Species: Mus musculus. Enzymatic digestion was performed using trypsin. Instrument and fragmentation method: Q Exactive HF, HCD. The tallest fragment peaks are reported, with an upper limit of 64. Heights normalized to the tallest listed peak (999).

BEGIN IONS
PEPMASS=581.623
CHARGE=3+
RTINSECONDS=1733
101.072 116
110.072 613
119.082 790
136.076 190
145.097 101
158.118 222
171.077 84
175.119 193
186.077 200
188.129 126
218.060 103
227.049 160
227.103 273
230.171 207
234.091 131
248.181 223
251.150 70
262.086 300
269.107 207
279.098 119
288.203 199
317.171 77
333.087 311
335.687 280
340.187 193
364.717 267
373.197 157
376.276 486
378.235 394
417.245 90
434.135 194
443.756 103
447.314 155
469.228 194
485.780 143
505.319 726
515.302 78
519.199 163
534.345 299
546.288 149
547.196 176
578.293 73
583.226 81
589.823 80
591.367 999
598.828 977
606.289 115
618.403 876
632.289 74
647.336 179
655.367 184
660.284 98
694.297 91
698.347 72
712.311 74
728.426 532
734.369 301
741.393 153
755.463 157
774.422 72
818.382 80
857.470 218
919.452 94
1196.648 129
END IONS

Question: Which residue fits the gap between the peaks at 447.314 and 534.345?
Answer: A gap of 87.031 fits serine (S), residue mass 87.032.

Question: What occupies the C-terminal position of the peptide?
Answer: K, lysine.

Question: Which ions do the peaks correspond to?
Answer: 110.072 imm(H) | 230.171 intact tag | 234.091 a2+ | 262.086 b2+ | 333.087 C(+57.02)GD internal | 340.187 IPE internal | 364.717 y5++ | 376.276 y1+ | 434.135 b4+ | 447.314 y2+ | 469.228 PELE internal | 485.780 y7++ | 534.345 y3+ | 589.823 y9-H2O++ | 591.367 y4+ | 598.828 y9++ | 606.289 PELEH internal | 655.367 y10++ | 728.426 y5+ | 741.393 y12++ | 857.470 y6+ | 1196.648 y9+

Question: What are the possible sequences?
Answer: TC(+57.02)GDIPELEHGSAK(+229.16), near certain

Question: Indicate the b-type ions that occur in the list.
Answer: b2 and b4.

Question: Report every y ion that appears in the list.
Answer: y1, y2, y3, y4, y5, y6, y7, y9, y10 and y12.

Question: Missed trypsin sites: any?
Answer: Count: 0.